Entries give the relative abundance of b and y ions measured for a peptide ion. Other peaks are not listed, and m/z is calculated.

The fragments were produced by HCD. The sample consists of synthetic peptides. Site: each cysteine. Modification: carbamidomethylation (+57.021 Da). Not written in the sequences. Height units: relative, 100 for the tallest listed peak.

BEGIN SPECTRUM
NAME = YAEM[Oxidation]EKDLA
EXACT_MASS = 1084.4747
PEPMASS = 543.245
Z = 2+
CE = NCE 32
m/z	int	Annotation
203.139	14	y2
235.108	100	b2
364.150	24	b3
442.179	31	b7(2+)
446.261	34	y4
575.304	26	y5
640.228	7	b5
722.339	42	y6
851.382	69	y7
883.350	100	b7
922.419	57	y8
996.434	11	b8
END SPECTRUM

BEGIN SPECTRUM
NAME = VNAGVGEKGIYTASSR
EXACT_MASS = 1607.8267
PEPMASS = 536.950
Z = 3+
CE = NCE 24
m/z	int	Annotation
214.119	31	b2
261.138	3	y5(2+)
285.156	10	b3
342.177	6	b4
342.669	6	y6(2+)
349.183	6	y3
420.220	10	y4
441.246	4	b5
491.769	3	y9(2+)
521.268	15	y5
556.291	2	y10(2+)
584.801	54	y11(2+)
634.336	16	y12(2+)
662.846	54	y13(2+)
684.331	15	y6
698.365	100	y14(2+)
755.386	40	y15(2+)
812.426	2	b9
854.437	5	y8
925.510	3	b10
END SPECTRUM

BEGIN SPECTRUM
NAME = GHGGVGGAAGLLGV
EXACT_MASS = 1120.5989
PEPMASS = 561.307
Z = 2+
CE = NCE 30
m/z	int	Annotation
118.086	11	y1
175.108	25	y2
288.192	21	y3
332.662	4	b9(2+)
361.172	21	b10(2+)
417.714	25	b11(2+)
474.257	6	b12(2+)
502.767	4	b13(2+)
593.279	8	b8
664.316	8	b9
721.338	56	b10
834.422	100	b11
947.506	21	b12
1004.527	11	b13
END SPECTRUM

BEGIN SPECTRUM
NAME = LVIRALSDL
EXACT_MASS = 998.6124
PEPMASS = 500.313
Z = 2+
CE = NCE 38
m/z	int	Annotation
132.102	36	y1
213.160	26	b2
247.129	21	y2
326.244	3	b3
334.161	3	y3
482.345	15	b4
553.382	13	b5
666.466	16	b6
674.383	26	y6
753.498	12	b7
787.467	100	y7
868.525	56	b8
886.536	30	y8
END SPECTRUM

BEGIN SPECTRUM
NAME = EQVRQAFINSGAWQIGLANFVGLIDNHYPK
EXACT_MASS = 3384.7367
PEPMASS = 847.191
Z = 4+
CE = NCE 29
m/z	int	Annotation
147.113	5	y1
244.166	38	y2
356.690	8	b6(2+)
407.229	14	y3
430.225	11	b7(2+)
486.767	8	b8(2+)
513.278	6	b4
543.788	9	b9(2+)
544.288	15	y4
587.304	12	b10(2+)
615.815	8	b11(2+)
641.337	8	b5
651.333	15	b12(2+)
651.846	8	y11(2+)
658.331	17	y5
695.702	3	y18(3+)
708.867	9	y12(2+)
712.374	26	b6
719.381	3	y19(3+)
744.386	38	y13(2+)
773.358	20	y6
800.928	14	y14(2+)
808.402	15	b14(2+)
829.438	100	y15(2+)
859.442	58	b7
864.944	8	b15(2+)
885.981	60	y16(2+)
950.010	26	y17(2+)
972.526	45	b8
999.526	14	y8
1010.530	5	y27(3+)
1043.049	20	y18(2+)
1043.552	52	y28(3+)
1056.547	65	y9
1078.568	6	y19(2+)
1080.551	3	b29(3+)
1086.569	22	b9
1107.079	9	y20(2+)
1116.071	5	b20(2+)
1150.595	5	y21(2+)
1155.616	28	y10
1173.601	9	b10
1207.616	11	y22(2+)
1230.623	9	b11
1301.660	48	b12
1302.684	51	y11
1416.727	14	y12
1487.739	15	b13
1657.870	6	y15
END SPECTRUM